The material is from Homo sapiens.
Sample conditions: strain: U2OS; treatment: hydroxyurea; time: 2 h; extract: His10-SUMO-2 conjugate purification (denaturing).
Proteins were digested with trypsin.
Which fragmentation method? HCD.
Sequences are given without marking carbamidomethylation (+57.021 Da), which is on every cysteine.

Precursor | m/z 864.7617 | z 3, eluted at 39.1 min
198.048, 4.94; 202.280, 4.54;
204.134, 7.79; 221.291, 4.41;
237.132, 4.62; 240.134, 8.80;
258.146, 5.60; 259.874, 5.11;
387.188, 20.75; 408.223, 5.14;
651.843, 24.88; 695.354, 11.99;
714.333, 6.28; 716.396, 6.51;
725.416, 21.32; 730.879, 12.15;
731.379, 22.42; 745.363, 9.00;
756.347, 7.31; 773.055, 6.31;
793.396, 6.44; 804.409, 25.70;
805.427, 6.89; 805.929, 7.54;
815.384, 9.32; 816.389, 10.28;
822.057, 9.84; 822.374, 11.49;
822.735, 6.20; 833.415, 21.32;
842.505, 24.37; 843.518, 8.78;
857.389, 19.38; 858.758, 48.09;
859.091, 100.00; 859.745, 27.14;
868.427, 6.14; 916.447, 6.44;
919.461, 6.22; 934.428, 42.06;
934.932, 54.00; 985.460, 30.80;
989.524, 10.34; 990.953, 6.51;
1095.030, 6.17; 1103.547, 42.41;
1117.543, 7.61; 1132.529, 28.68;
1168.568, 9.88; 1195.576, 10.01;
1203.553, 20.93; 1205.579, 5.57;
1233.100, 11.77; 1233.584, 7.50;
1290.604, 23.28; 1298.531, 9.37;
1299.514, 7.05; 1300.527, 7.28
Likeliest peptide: KEEPKLPQQSHSAFGATSSSSGFGK, 0.99
Precursor error: +0.6 ppm
Intensity explained: 65%
Bonds covered: 13 of 24
Species: Homo sapiens
Precursor neutral mass: 2591.263 Da
Residues the ladder does not order: P4-L6, P7-S10, G15-A16, G22-F23, G24-K25
Fragment ions:
ion	m/z
y2	204.134
b2-H2O	240.134
b2	258.146
b3	387.188
y4	408.223
b11++	651.843
b12++	695.354
y15++	714.333
b6	725.416
b13++	730.879
y8	756.347
b14++	804.409
y24+++	822.057
y9	857.389
precursor-H2O+++	858.758
precursor-NH3+++	859.091
b16++	868.427
y19++	934.428
y19++ iso1	934.932
y11	985.460
y22-NH3++	1095.030
y22++	1103.547
y12	1132.529
y13	1203.553
y14	1290.604